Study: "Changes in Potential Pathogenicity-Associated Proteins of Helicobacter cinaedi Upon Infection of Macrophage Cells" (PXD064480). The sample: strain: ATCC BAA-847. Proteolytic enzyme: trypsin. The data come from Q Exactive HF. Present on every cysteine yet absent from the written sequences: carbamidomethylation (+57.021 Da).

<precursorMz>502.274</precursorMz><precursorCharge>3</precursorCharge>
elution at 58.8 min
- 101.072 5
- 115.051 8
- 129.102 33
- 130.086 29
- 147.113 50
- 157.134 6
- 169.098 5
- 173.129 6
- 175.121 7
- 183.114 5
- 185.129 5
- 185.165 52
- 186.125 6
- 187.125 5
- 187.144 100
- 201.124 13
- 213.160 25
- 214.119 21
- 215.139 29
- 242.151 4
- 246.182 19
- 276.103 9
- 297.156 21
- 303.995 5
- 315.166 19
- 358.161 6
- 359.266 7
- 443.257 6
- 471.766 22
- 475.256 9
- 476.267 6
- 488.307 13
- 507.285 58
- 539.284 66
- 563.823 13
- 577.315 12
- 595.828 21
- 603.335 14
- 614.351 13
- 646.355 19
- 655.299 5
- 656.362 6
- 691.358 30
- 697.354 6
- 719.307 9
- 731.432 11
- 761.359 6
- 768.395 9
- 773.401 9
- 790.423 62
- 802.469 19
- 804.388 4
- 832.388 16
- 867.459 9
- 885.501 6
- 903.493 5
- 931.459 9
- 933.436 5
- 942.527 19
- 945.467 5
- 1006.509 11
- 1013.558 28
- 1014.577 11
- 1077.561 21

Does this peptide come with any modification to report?
Yes, report oxidation on M8.

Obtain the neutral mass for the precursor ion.
The neutral mass is 1503.800 Da, from (m/z − 1.00728) × 3.

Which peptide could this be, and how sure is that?
GGVTIAGM(ox)AKDELVK
Match probability: 0.99

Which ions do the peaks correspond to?
ion	m/z
y1 +K	147.113
y2 +V	246.182
y3 +L	359.266
y4 +E	488.307
y5 +D	603.335
y6 +K	731.432
y7 +A	802.469
y8^2+ +M(ox)	475.256
y10 +AG	1077.561
y10^2+	539.284
y11^2+ +I	595.828
y12^2+ +T	646.355
b2 +GG	115.051
b3 +V	214.119
b4 +T	315.166
y1-H2O	129.102
y1-NH3	130.086
y8-CH4SO	885.501
y8-CH4SO^2+	443.257
y9-CH4SO	942.527
y10-CH4SO	1013.558
y10-CH4SO^2+	507.285
y12-CH4SO^2+	614.351
b4-H2O	297.156
a3	186.125
int(IAG)	242.151
int(AGM(ox))	276.103
int(DEL)	358.161

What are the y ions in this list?
y1, y2, y3, y4, y5, y6, y7, y8, y10, y11 and y12.

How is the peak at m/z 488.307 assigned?
The annotation at m/z 488.307 is y4, which stands for the last 4 residues (ELVK), charge 1+.

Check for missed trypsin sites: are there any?
The count is 1, after K10.